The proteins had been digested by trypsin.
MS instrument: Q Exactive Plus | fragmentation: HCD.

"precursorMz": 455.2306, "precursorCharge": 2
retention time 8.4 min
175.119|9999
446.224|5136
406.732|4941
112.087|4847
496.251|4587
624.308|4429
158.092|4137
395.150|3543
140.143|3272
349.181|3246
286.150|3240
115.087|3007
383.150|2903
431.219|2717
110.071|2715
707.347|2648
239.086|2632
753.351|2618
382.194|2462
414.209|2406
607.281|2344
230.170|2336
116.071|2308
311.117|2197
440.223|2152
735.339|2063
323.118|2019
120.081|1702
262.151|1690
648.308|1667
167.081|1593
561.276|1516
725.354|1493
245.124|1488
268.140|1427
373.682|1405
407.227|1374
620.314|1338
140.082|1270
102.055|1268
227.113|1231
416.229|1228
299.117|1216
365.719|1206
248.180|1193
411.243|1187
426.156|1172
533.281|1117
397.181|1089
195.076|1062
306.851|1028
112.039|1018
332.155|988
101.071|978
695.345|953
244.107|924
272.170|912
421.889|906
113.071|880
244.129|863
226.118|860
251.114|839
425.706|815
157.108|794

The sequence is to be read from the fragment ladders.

A neutral mass of 908.447 Da follows from the precursor at m/z 455.2306 with charge 2+.

y ladder as read from the C-terminus, with water plus a proton (19.018) as the base:
y1 175.119: +156.101 = R
y2 262.151: +87.032 = S
y3 349.181: +87.030 = S
y4 496.251: +147.070 = F
y5 624.308: +128.057 = Q
End of the y ladder to MH+: 285.15 = a mass that would fit E + R, or V + W

Reading from the N-terminal end, the b series starts at a proton (1.007):
b2 286.150: +285.143 = a mass that would fit E + R, or V + W
b3 414.209: +128.059 = Q
b4 561.276: +147.067 = F
b5 648.308: +87.032 = S
b6 735.339: +87.031 = S
From the last b ion up to MH+ less water: 156.10 = R

Result: <285.143>QFSSR, incomplete where a mass is shown.

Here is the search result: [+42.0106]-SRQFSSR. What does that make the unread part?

285.143: [+42.0106]-SR, 285.144 by calculation
Total: 908.446 Da calculated, 908.447 Da from the precursor.

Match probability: 0.99
Annotation: y1 (175.119) | y2 (262.151) | y3 (349.181) | y4 (496.251) | y5 (624.308) | b2 (286.150) | b3 (414.209) | b4 (561.276) | b5 (648.308) | b6 (735.339) | y1-H2O (157.108) | y1-NH3 (158.092) | y2-NH3 (245.124) | y3-NH3 (332.155) | y5-NH3 (607.281) | y6-NH3^2 (382.194) | b2-H2O (268.140) | b3-NH3 (397.181) | a1 (102.055) | a4 (533.281) | a5 (620.314) | a6 (707.347) | p-H2O^2 (446.224) | Imm-Q (101.071) | Imm-R-NH3 (112.087) | Imm-F (120.081)